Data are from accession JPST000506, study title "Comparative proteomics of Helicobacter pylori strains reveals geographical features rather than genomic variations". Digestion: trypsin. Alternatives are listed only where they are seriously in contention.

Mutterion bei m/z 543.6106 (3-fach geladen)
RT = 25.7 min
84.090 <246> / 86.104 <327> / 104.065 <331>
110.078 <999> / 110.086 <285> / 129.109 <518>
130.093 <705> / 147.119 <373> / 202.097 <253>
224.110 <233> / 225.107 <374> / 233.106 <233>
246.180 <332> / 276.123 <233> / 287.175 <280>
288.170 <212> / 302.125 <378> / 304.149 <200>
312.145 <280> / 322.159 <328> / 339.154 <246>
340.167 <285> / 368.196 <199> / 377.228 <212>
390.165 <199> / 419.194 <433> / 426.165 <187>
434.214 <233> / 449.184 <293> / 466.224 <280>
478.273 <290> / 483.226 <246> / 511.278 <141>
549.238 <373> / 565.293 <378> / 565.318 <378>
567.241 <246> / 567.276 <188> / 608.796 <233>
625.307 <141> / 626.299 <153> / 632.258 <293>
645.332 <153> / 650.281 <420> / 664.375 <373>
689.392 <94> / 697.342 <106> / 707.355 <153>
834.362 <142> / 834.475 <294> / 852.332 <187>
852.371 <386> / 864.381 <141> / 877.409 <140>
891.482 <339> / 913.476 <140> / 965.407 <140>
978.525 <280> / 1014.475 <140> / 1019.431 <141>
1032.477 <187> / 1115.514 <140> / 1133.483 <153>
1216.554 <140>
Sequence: TTHSSHSGGLVSTMVK [99%]
Chemical formula: C67H113N21O24S
Calculated mass: 1627.7988 Da
Precursor error: +6.8 ppm
Explained intensity: 25%
Cleavages seen: 10 of 15
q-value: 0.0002
Measured neutral mass: 1627.810 Da
Order taken from the database: T1-H3, S4-H6, V15-K16
Matched peaks: int(VSTM) 419.194, b9 852.371, y5 565.293, y6 664.375, y9 891.482, y2 246.180, y8 834.475, y4 478.273, b3 340.167, y10 978.525, b10 2+ 483.226, y3 377.228, b12-H2O 2+ 567.276, y13 2+ 645.332, b9-H2O 834.362